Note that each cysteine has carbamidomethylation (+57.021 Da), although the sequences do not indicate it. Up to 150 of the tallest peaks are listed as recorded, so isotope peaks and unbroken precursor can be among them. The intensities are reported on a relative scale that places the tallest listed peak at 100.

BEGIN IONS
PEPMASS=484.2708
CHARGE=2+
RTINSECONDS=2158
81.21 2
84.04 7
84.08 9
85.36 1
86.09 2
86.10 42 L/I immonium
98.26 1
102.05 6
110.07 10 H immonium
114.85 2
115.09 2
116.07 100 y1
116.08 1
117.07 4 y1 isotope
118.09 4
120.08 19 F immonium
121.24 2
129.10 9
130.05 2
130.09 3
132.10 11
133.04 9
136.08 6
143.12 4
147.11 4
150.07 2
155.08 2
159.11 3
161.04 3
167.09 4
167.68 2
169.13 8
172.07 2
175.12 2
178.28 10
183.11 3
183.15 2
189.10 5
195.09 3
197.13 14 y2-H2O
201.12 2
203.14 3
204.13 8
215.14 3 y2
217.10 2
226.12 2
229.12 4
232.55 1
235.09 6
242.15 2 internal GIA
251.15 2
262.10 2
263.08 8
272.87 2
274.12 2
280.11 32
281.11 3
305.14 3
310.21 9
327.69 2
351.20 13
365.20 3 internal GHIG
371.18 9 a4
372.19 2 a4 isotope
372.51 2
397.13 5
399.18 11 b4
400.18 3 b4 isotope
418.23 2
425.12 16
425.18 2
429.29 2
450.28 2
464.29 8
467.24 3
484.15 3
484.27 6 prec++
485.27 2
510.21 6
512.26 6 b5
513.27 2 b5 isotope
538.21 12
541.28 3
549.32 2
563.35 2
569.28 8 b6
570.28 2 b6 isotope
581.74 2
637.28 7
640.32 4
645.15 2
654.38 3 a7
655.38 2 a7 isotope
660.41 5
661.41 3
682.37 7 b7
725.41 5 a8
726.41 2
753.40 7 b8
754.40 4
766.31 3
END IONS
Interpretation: GFGHIGIAVP
ID confidence: 0.99
Mods: none
Chemical formula: C46H70N12O11
Theoretical neutral mass: 966.5287 Da
Matched intensity: 44%
From protein: Lactoylglutathione lyase (GLO1, Q04760)
Position in protein: 124-133
Neutral mass: 966.527 Da
Peptide ends: one end was not made by the enzyme

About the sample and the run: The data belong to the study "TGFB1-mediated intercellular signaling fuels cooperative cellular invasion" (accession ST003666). The sample originates from Homo sapiens. Sample conditions: material: conditioned medium; strain: leader subpopulation. Digestion: trypsin. How were the spectra acquired? On Thermo Orbitrap Fusion Lumos Tribrid, using HCD.